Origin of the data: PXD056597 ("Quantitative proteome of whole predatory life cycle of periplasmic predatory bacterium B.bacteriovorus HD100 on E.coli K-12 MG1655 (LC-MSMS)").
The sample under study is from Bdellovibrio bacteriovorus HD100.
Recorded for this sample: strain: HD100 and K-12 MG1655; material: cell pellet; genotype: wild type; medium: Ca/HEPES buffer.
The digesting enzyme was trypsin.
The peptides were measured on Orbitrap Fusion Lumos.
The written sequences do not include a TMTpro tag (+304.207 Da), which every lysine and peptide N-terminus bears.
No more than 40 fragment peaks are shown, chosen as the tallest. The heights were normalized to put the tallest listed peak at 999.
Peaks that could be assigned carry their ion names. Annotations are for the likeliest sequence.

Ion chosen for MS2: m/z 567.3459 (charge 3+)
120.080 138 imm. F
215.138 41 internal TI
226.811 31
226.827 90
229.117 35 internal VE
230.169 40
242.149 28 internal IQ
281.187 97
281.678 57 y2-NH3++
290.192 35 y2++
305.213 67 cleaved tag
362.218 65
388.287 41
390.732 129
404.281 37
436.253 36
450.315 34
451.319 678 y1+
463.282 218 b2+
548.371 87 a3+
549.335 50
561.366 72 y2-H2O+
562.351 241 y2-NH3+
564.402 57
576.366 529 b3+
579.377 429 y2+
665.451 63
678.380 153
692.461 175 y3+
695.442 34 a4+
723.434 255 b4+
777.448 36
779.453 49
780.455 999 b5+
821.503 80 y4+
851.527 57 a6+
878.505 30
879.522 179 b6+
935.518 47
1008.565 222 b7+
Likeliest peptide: GTIFGVEIQK [99%]
Modified residues: only the fixed ones | Molecular formula: C66[13C]14H132N14[15N]4O21 | Intensity explained: 81% | Protein match: Pmm protein (pmm, Q6MRQ8)